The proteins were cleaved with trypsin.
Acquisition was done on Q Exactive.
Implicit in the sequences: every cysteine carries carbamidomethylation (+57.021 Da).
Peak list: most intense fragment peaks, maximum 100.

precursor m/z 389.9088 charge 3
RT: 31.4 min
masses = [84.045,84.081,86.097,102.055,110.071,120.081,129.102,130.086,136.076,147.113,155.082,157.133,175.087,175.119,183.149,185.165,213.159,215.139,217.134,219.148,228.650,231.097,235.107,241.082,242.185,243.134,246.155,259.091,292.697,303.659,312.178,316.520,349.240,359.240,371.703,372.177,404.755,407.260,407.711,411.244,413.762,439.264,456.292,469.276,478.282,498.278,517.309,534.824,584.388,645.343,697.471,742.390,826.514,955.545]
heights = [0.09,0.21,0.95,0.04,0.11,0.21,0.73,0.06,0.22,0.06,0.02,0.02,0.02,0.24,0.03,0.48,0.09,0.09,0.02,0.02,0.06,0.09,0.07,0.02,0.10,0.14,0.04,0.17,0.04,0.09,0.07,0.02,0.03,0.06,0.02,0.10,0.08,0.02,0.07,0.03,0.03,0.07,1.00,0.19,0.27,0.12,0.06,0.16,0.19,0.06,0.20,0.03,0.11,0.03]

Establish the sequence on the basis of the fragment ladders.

The precursor, m/z 389.9088 with charge state 3+, has neutral mass 1166.705 Da.

y ions read from the C-terminal end; the starting point is water plus a proton (19.018):
y1 175.119: +156.101 = R
y2 246.155: +71.036 = A
y3 359.240: +113.085 = L/I
y4 456.292: +97.052 = P
y5 584.388: +128.096 = K
y6 697.471: +113.083 = L/I
y7 826.514: +129.043 = E
From the last y ion to the whole peptide (MH+): 341.20 = a stretch of undetermined residues

These steps get as far as [341.20 Da]ELKPLAR, leaving the gaps open. L stands for leucine or isoleucine, which have the same mass.

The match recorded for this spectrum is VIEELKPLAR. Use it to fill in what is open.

Gap 341.20 -> VIE (341.195)
The whole peptide comes to 1166.702 Da, against 1166.705 measured.

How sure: secure
Interpreted peaks: [(84.045, "E-18 immonium"), (84.081, "K-17 immonium"), (86.097, "L/I immonium"), (102.055, "E immonium"), (175.119, "y1"), (185.165, "a2"), (213.159, "b2"), (215.139, "IE-28 internal"), (228.650, "y4^2"), (231.097, "EE-28 internal"), (241.082, "EE-18 internal"), (242.185, "LK internal"), (243.134, "IE internal"), (246.155, "y2"), (259.091, "EE internal"), (292.697, "y5^2"), (349.240, "y6^2"), (359.240, "y3"), (372.177, "IEE internal"), (404.755, "y7-18^2"), (413.762, "y7^2"), (439.264, "y4-17"), (456.292, "y4"), (469.276, "y8-18^2"), (478.282, "y8^2"), (534.824, "y9^2"), (584.388, "y5"), (697.471, "y6"), (826.514, "y7")]